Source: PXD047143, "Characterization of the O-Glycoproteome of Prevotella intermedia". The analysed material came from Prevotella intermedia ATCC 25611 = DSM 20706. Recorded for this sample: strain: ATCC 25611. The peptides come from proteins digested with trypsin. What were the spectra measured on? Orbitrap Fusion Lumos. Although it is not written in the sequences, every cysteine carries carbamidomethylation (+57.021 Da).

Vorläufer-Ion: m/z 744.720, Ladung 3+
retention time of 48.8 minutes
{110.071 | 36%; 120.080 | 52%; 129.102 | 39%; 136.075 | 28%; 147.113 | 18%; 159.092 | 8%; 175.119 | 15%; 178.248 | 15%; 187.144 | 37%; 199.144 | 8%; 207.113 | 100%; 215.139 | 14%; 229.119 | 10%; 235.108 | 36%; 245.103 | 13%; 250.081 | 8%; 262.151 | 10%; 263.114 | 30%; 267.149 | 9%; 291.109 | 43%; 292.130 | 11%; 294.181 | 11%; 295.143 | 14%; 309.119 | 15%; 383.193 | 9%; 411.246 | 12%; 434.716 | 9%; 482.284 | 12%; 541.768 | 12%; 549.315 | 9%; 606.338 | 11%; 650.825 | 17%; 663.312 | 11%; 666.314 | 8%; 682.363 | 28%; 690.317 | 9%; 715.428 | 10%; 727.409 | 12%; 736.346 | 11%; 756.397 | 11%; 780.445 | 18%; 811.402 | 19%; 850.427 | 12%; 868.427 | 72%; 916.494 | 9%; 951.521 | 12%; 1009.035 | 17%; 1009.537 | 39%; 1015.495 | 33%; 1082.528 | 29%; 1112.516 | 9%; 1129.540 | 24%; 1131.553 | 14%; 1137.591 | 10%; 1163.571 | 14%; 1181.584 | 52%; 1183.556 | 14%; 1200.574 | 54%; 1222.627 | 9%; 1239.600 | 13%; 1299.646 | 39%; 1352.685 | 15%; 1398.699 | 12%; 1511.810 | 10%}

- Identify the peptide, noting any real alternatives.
  SFGNTTLLVVANFGEAEAHVR (confidence 0.99)

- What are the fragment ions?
  110.071 = immonium H; 120.080 = immonium F; 175.119 = y1; 187.144 = int. TL-28; 199.144 = int. VV; 207.113 = a2; 215.139 = int. TL; 235.108 = b2; 292.130 = b3; 411.246 = y3; 434.716 = y8(2+); 482.284 = y4; 682.363 = y6; 756.397 = y14(2+); 811.402 = y7; 850.427 = y8-18; 868.427 = y8; 1015.495 = y9; 1112.516 = y10-17; 1129.540 = y10; 1183.556 = y11-17; 1200.574 = y11; 1299.646 = y12; 1398.699 = y13; 1511.810 = y14

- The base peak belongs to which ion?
  Peak at m/z 207.113, assigned a2: the first 2 residues (SF), charge 1+, minus CO.

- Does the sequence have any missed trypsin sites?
  No site was missed.

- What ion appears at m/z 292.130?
  The peak at m/z 292.130 belongs to b3, i.e. the first 3 residues (SFG), charge 1+.